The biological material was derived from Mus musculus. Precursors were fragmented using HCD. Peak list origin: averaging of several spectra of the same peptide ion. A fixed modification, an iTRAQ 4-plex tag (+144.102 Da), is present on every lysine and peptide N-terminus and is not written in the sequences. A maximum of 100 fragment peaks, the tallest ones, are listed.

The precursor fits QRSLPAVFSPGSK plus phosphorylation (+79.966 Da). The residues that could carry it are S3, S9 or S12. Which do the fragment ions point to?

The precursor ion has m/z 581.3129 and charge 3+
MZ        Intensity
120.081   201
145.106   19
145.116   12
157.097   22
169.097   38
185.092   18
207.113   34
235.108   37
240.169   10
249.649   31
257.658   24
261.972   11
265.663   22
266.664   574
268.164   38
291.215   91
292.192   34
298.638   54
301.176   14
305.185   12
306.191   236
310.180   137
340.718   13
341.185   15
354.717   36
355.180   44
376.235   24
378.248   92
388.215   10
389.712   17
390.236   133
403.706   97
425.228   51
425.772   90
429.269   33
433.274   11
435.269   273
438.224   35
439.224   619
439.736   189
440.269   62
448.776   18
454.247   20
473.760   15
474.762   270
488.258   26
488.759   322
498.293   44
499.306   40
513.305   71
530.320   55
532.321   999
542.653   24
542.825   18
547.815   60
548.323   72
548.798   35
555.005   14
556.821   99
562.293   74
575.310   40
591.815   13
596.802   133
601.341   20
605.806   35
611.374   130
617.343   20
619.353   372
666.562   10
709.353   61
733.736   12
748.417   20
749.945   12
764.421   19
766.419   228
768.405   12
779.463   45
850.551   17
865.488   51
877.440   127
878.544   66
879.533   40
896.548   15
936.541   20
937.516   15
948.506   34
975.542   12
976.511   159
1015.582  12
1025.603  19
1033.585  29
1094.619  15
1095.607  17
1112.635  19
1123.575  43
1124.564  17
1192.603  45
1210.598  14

Modified at S3: QRS[Phospho]LPAVFSPGSK. What is seen for b6 2+ at 439.224, b7 2+ at 488.759 and y5 at 619.353 fits S3 and does not fit S9. It is S3, and not S12, that fits y4 2+ at 266.664, b6 2+ at 439.224 and y4 at 532.321.

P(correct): 95%
Fragment ions: immonium F at 120.081, tag ion at 145.106, int(SP-CO) at 157.097, int(PA) at 169.097, int(SP) at 185.092, int(FS-CO) at 207.113, int(FS) at 235.108, b3-H3PO4 2+ at 249.649, y4-H2O 2+ at 257.658, y4 2+ at 266.664, int(PAV) at 268.164, y1 at 291.215, b3 2+ at 298.638, y5-H2O 2+ at 301.176, b4-H3PO4 2+ at 306.191, y5 2+ at 310.180, b5-H3PO4 2+ at 354.717, b4 2+ at 355.180, y2 at 378.248, b6-H3PO4 2+ at 390.236, b5 2+ at 403.706, b2 at 429.269, y3 at 435.269, b6 2+ at 439.224, b7 2+ at 488.759, b3-H3PO4 at 498.293, b8-H3PO4 2+ at 513.305, y4 at 532.321, b9-H3PO4 2+ at 556.821, b8 2+ at 562.293, prec-H2O 3+ at 575.310, b9-H2O 2+ at 596.802, y5-H2O at 601.341, b9 2+ at 605.806, b4-H3PO4 at 611.374, y5 at 619.353, b4 at 709.353, y6-H2O at 748.417, y6 at 766.419, b6-H3PO4 at 779.463, y7 at 865.488, b6 at 877.440, a7 at 948.506, b7 at 976.511, b8-H3PO4 at 1025.603, y9 at 1033.585, b9-H3PO4 at 1112.635, b8 at 1123.575, b8 13C at 1124.564, b9-H2O at 1192.603